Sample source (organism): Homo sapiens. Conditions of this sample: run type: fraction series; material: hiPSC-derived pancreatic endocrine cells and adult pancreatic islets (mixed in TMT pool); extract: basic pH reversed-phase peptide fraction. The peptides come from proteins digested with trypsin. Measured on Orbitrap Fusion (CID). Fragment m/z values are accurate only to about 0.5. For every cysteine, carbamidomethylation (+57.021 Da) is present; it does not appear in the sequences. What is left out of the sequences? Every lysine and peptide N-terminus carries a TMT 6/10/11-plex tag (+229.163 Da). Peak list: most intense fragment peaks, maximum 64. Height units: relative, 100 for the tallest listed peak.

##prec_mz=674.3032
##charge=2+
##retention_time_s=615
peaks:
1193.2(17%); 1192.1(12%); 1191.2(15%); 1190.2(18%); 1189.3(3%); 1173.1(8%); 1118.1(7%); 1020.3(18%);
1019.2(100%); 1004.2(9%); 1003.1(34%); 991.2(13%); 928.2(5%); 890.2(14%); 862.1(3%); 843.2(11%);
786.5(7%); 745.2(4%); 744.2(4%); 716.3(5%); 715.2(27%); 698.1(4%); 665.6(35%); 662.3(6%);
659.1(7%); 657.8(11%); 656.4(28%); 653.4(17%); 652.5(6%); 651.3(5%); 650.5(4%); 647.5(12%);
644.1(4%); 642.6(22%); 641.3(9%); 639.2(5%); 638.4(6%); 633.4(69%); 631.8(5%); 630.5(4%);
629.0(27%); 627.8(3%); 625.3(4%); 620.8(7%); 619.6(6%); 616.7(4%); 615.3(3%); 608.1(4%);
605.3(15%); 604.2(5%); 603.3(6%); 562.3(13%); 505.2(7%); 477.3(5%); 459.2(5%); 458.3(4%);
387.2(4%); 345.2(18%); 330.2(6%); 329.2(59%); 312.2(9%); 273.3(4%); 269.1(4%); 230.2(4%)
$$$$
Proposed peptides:
1) DCGAPCEPGR - confident
Mods: only the fixed ones | Monoisotopic mass: 1346.5910 Da | Matched intensity: 56% | Cleavages seen: 6 of 9 | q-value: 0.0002 | Protein match: Frizzled-7 (FZD7, O75084) | Residues the ladder does not order: P5-C6, P8-R10
Peaks accounted for: 312.2 y3-NH3 | 329.2 y3 | 345.2 b1 | 458.3 y4 | 477.3 a2 | 505.2 b2 | 562.3 b3 | 605.3 a4 | 615.3 b4-H2O | 633.4 b4 | 665.6 parent-H2O²⁺ | 698.1 y6-NH3 | 715.2 y6 | 716.3 y6 iso1 | 843.2 y8 | 890.2 b6 | 1003.1 y9 | 1004.2 y9 iso1 | 1019.2 b7 | 1020.3 b7 iso1